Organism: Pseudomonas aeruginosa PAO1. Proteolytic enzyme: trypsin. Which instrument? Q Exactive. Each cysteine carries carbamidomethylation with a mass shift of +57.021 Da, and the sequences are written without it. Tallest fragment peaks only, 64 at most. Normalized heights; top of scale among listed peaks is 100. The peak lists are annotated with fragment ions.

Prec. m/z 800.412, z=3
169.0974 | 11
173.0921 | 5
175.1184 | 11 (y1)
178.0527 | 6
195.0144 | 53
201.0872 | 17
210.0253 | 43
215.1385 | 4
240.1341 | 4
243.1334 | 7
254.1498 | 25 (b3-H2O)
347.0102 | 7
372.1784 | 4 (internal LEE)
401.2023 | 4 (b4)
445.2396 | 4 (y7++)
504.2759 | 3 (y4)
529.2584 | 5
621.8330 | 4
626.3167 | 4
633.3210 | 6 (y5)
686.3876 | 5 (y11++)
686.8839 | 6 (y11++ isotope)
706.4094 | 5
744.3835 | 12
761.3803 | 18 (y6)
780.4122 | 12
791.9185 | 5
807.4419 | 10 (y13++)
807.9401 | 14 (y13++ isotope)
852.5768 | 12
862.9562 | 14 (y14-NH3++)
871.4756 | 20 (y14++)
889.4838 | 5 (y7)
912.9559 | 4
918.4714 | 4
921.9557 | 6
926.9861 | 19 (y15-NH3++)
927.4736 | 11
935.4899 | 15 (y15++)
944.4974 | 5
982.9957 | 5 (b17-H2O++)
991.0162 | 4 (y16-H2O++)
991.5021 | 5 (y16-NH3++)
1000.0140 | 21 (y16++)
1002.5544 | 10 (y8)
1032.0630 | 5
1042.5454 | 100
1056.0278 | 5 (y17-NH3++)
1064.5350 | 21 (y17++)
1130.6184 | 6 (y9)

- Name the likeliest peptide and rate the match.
  - GTLEEQQNQIQQLKQESLER | 99%

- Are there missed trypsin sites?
  1 left uncut: after K14.